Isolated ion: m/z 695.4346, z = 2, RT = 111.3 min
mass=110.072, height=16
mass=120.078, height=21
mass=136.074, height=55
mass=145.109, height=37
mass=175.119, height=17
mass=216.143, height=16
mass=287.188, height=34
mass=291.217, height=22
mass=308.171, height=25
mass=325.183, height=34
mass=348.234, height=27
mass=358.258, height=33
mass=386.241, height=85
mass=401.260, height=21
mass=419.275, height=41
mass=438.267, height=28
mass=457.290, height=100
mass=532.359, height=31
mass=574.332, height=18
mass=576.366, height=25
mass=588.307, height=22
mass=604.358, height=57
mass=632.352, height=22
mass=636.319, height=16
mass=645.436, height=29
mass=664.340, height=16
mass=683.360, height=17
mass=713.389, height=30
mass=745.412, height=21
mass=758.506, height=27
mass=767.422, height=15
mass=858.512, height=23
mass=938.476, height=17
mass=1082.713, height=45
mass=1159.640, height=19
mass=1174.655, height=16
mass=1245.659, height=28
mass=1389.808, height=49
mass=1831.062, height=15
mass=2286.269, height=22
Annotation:
291.217: y1
348.234: y2
419.275: y3
532.359: y4
645.436: y5
1082.713: y9
308.171: b1
632.352: b4
858.512: b6
401.260: y3-H2O
604.358: a4
438.267: internal-PVQL
136.074: imm. Y
145.109: intact tag
Suggested sequence: [iTRAQ4plex]-YPVQLLIAGK[iTRAQ4plex]
Probability correct: 0.99
Alternatives: -
Modified residues: an iTRAQ 4-plex tag on the N-terminus and an iTRAQ 4-plex tag on K10
Calculated monoisotopic mass: 1388.8635 Da
Intensity explained: 39%
Residues whose order the peaks leave open: P2-Q4

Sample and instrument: The sample material stems from Acidithiobacillus ferrooxidans ATCC 53993. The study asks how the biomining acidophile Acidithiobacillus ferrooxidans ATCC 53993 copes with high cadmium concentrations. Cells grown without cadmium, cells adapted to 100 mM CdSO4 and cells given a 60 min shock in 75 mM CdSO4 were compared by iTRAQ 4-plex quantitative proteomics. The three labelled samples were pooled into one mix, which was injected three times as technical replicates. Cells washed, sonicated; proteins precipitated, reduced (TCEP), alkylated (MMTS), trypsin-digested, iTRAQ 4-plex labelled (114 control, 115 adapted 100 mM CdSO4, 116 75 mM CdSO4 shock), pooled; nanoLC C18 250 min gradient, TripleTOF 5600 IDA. The digest was prepared with trypsin. Data were collected on TripleTOF 5600.